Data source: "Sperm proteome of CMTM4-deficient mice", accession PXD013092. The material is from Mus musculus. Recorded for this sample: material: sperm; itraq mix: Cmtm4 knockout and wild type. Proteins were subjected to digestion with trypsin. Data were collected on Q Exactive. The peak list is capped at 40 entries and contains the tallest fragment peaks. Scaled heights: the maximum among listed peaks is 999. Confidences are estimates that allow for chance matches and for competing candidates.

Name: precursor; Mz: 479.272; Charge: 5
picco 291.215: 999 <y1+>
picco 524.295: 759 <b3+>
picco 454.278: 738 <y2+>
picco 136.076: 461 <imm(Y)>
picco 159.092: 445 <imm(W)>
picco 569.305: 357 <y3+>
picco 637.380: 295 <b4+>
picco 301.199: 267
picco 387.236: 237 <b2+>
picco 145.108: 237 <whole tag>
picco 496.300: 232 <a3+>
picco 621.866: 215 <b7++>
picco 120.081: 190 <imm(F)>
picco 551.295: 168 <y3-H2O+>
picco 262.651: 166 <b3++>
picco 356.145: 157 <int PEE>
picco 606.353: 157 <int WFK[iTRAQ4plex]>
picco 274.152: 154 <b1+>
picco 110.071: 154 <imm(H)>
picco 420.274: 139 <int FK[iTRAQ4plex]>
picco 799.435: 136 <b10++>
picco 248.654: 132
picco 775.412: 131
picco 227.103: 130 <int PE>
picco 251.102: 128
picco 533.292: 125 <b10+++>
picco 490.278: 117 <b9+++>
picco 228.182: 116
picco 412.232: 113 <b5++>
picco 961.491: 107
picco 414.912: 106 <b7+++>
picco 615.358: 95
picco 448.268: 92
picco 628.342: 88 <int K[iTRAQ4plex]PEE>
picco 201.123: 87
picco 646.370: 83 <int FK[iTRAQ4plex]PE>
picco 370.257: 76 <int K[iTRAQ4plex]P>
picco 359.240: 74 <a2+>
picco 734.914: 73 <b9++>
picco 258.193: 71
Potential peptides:
1. [iTRAQ4plex]-EIHLWFK[iTRAQ4plex]PEELIDYK[iTRAQ4plex] (99%)
Monoisotopic mass: 2391.3204 Da
Cleavages seen: 11 of 14
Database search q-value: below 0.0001
Stretches of unproven order: F6-K7, P8-E9